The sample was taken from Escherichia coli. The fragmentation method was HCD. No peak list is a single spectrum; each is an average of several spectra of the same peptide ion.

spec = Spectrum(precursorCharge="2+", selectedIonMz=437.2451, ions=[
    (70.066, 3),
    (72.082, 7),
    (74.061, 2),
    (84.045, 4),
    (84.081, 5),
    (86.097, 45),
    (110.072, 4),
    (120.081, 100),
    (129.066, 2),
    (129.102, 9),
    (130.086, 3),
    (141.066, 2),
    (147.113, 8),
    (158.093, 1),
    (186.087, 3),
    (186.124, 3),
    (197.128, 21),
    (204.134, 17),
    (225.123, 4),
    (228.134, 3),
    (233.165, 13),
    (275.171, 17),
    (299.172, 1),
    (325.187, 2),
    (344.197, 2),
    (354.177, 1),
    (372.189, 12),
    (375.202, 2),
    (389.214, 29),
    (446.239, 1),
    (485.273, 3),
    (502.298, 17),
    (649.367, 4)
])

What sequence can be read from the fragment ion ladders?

The precursor appears at m/z 437.2451 with charge 2+; its neutral mass is 872.476 Da.

The y-ion series, read from the C-terminus, with a start of 19.018 (water plus a proton):
y1 147.113: +128.095 = K
y2 204.134: +57.021 = G
y3 275.171: +71.037 = A
y4 389.214: +114.043 = N
y5 502.298: +113.084 = L/I
y6 649.367: +147.069 = F
Remainder from the last y ion to MH+: 224.12 = a gap, not read here

b series (read from the N-terminus; start 1.007, a proton):
b(n) 225.123: +224.116 = a gap, not read here
b(n) 372.189: +147.066 = F
b(n) 485.273: +113.084 = L/I

That gives [gap 224.116]FLNAGK; these steps do not settle the rest. Each L may be isoleucine.

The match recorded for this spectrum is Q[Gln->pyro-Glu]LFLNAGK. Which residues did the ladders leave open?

224.116 = Q[Gln->pyro-Glu]L (calculated 224.116)
Its calculated mass is 872.476 Da, and the precursor gives 872.476.

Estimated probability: 0.99
Fragment matches: 84.045 [a1]; 84.081 [immonium K-NH3]; 86.097 [immonium L/I]; 120.081 [immonium F]; 129.066 [internal AG]; 129.102 [y1-H2O]; 130.086 [y1-NH3]; 147.113 [y1]; 158.093 [internal NA-CO]; 186.087 [internal NA]; 186.124 [y2-H2O]; 197.128 [a2]; 204.134 [y2]; 225.123 [b2]; 228.134 [internal LN]; 275.171 [y3]; 299.172 [internal LNA]; 325.187 [y6++]; 344.197 [a3]; 354.177 [b3-H2O]; 372.189 [b3]; 375.202 [internal FLN]; 389.214 [y4]; 446.239 [internal FLNA]; 485.273 [b4]; 502.298 [y5]; 649.367 [y6]